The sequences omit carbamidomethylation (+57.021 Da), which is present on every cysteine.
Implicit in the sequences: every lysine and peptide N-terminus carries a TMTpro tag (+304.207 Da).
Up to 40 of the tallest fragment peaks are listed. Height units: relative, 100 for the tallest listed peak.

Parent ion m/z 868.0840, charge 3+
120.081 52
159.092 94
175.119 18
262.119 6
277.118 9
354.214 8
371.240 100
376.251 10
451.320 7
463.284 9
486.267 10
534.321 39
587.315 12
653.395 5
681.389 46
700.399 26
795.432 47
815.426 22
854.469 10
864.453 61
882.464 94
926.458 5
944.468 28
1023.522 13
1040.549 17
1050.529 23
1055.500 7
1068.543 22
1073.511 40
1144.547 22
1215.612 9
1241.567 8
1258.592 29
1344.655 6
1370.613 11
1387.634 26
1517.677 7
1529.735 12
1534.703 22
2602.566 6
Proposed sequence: ASAFNSWFENAEEDLTDPVR (high, 99%)
Modifications: only the fixed ones
Precursor mass error: -0.2 ppm
Explained intensity: 97%
Bonds covered: 18 of 19
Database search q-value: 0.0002
Precursor neutral mass: 2601.230 Da
Order not fixed by the main ion series: P18-V19
Fragment matches: 120.081 (imm(F)); 159.092 (imm(W)); 175.119 (y(1)); 262.119 (int FN); 277.118 (int FE); 354.214 (y(3)-NH3); 371.240 (y(3)); 376.251 (b(1)); 463.284 (b(2)); 486.267 (y(4)); 534.321 (b(3)); 587.315 (y(5)); 653.395 (a(4)); 681.389 (b(4)); 700.399 (y(6)); 795.432 (b(5)); 815.426 (y(7)); 854.469 (a(6)); 864.453 (b(6)-H2O); 882.464 (b(6)); 926.458 (y(8)-H2O); 944.468 (y(8)); 1040.549 (a(7)); 1050.529 (b(7)-H2O); 1055.500 (y(9)-H2O); 1068.543 (b(7)); 1073.511 (y(9)); 1144.547 (y(10)); 1215.612 (b(8)); 1241.567 (y(11)-NH3); 1258.592 (y(11)); 1344.655 (b(9)); 1370.613 (y(12)-NH3); 1387.634 (y(12)); 1517.677 (y(13)-NH3); 1529.735 (b(11)); 1534.703 (y(13))

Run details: Material from Rattus norvegicus was analysed. Experimental condition: material: hippocampus; time: young adult (8 weeks old at start); tmt mix: ethanol gavage and water gavage rats; fraction: 23. The digesting enzyme was trypsin. Tandem mass spectra were obtained on Q Exactive HF.